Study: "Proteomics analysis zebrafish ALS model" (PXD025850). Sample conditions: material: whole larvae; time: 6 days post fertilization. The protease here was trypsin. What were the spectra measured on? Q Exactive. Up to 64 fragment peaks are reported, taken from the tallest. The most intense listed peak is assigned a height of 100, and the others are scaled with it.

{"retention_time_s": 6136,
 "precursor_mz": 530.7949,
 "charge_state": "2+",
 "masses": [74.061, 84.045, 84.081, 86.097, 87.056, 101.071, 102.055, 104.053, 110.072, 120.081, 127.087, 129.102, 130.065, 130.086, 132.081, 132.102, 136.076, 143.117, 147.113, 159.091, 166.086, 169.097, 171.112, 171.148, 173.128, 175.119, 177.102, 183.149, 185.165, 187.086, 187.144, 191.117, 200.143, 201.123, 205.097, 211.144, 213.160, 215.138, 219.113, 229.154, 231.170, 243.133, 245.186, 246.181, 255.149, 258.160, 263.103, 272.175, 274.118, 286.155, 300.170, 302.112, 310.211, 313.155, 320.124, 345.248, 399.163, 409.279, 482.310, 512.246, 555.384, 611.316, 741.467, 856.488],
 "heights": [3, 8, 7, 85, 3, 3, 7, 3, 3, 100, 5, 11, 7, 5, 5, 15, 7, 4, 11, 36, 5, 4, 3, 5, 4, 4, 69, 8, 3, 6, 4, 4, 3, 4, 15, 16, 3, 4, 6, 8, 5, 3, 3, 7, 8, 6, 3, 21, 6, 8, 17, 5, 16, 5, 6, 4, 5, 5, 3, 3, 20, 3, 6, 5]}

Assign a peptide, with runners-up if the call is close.
GFDWPLVVK
Certainty: 99%

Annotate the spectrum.
147.113 y(1); 246.181 y(2); 345.248 y(3); 555.384 y(5); 741.467 y(6); 856.488 y(7); 205.097 b(2); 320.124 b(3); 129.102 y(1)-H2O; 130.086 y(1)-NH3; 229.154 y(2)-NH3; 187.086 b(2)-H2O; 302.112 b(3)-H2O; 177.102 a(2); 183.149 PL-CO internal; 185.165 LV-CO internal; 211.144 PL internal; 213.160 LV internal; 263.103 FD internal; 310.211 PLV internal; 399.163 DWP internal; 409.279 PLVV internal; 512.246 DWPL internal; 84.081 K-NH3 immonium; 86.097 L/I immonium; 120.081 F immonium; 159.091 W immonium

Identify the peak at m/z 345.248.
m/z 345.248: y(3), the last 3 residues (VVK), charge 1+.

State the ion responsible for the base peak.
The peak at m/z 120.081 comes from F immonium, that is, the immonium ion of phenylalanine.

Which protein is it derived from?
Beta-glucuronidase (gusb, F1QGS9), residues 359 to 367.

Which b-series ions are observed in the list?
b2 and b3.